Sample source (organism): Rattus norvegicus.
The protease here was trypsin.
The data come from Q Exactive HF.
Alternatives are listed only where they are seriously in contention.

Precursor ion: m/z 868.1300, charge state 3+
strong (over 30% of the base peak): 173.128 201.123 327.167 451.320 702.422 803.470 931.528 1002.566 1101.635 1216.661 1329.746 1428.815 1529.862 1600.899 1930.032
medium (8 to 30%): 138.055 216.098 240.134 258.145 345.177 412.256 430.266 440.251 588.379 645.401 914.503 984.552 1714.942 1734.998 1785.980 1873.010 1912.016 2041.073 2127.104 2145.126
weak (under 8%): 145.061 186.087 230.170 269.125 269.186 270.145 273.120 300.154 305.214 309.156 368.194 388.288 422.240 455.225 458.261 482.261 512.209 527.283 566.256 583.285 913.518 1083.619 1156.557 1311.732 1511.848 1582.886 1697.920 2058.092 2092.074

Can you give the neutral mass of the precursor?
2601.368 Da [(m/z − 1.00728) × 3].

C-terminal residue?
The residue is lysine (K).

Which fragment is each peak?
451.320: y_1 +K[TMTpro], 588.379: y_2 +H, 645.401: y_3 +G, 702.422: y_4 +G, 803.470: y_5 +T, 931.528: y_6 +Q, 1002.566: y_7 +A, 1101.635: y_8 +V, 1216.661: y_9 +D, 1329.746: y_10 +L, 1428.815: y_11 +V, 1529.862: y_12 +T, 1600.899: y_13 +A, 1714.942: y_14 +N, 1785.980: y_15 +A, 1873.010: y_16 +S, 1930.032: y_17 +G, 2058.092: y_18 +Q, 2145.126: y_19 +S, 201.123: b_2 +SL, 258.145: b_3 +G, 345.177: b_4 +S, 458.261: b_5 +L, 913.518: y_6-H2O, 914.503: y_6-NH3, 984.552: y_7-H2O, 1083.619: y_8-H2O, 1311.732: y_10-H2O, 1511.848: y_12-H2O, 1582.886: y_13-H2O, 1697.920: y_14-NH3, 1912.016: y_17-H2O, 2041.073: y_18-NH3, 2127.104: y_19-H2O, 240.134: b_3-H2O, 327.167: b_4-H2O, 440.251: b_5-H2O, 527.283: b_6-H2O, 1156.557: b_13-H2O, 173.128: a_2, 430.266: a_5, 145.061: internal GS, 186.087: internal QG, 216.098: internal SQ, 273.120: internal SQG, 305.214: tag ion

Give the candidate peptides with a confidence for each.
1. SLGSLSQGSANATVLDVAQTGGHK[TMTpro] (firm)

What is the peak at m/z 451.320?
That's y_1 at m/z 451.320, in other words the last residue (K), charge 1+.

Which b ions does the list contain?
b2, b3, b4 and b5.

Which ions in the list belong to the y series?
y1, y2, y3, y4, y5, y6, y7, y8, y9, y10, y11, y12, y13, y14, y15, y16, y17, y18 and y19.